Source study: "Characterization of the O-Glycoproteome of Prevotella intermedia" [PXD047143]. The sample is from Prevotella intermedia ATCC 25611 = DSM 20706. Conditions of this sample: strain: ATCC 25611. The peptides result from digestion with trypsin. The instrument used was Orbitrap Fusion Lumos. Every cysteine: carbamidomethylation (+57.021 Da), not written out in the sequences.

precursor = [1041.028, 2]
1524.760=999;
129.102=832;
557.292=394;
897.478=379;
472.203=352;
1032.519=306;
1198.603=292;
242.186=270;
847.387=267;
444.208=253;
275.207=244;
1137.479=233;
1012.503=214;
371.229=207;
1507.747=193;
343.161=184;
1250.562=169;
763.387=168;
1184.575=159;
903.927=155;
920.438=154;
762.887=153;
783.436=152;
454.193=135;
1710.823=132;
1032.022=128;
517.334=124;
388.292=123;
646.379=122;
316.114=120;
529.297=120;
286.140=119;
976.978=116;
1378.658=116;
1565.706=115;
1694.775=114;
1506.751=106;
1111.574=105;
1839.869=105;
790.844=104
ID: IKEGEPTQSVDNHEEIKK [0.98]
Modifications: none | Chemical formula: C88H145N25O33 | Theoretical neutral mass: 2080.0437 Da | Matched intensity: 80% | Bond coverage: 12 of 17 | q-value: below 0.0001 | Order not shown by the fragments: I1-K2, G4-E5, P6-Q8
Explained peaks:
y1-H2O 129.102
b2 242.186
y2 275.207
internal-EGE 316.114
b3 371.229
y3 388.292
internal-KEGE 444.208
y4 517.334
a5 529.297
b5 557.292
y5 646.379
y13++ 762.887
y13++ iso1 763.387
y6 783.436
b15++ 847.387
y7 897.478
b16++ 903.927
y16++ 920.438
y8 1012.503
parent-H2O++ 1032.022
parent-NH3++ 1032.519
y9 1111.574
b11 1184.575
y10 1198.603
y13-H2O 1506.751
y13-NH3 1507.747
y13 1524.760
y15 1710.823
y16 1839.869